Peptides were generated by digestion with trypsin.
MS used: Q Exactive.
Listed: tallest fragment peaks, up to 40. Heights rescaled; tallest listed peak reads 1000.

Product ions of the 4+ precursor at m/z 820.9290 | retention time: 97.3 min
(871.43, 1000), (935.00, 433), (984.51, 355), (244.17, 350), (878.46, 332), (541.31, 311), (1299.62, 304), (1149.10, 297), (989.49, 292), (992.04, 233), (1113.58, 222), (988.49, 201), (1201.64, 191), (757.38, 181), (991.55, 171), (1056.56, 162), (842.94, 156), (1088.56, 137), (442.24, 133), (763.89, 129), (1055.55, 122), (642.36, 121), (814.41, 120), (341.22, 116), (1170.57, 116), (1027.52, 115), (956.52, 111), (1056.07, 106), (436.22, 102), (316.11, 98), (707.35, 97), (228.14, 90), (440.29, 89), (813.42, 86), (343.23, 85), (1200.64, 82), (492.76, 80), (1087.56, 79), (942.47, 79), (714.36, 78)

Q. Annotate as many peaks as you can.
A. 343.23 -> y3 +VPK, 842.94 -> y14++, 878.46 -> y15++ +A, 935.00 -> y16++ +L, 991.55 -> y17++ +I, 1056.07 -> y18++ +E, 1113.58 -> y19++ +D, 1149.10 -> y20++ +A, 442.24 -> b4, 541.31 -> b5 +V, 642.36 -> b6 +T, 757.38 -> b7 +D, 814.41 -> b8 +G, 871.43 -> b9 +G, 436.22 -> b9++, 984.51 -> b10 +I, 492.76 -> b10++, 1055.55 -> b11 +A, 1170.57 -> b12 +D, 1299.62 -> b13 +E, 956.52 -> a10, 316.11 -> ADE internal, 992.04 -> y17++ iso1, 1056.56 -> y18++ iso1

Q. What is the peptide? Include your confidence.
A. RADVVTDGGIADEILANAPLREDHYFVVPK
Estimated probability: 0.99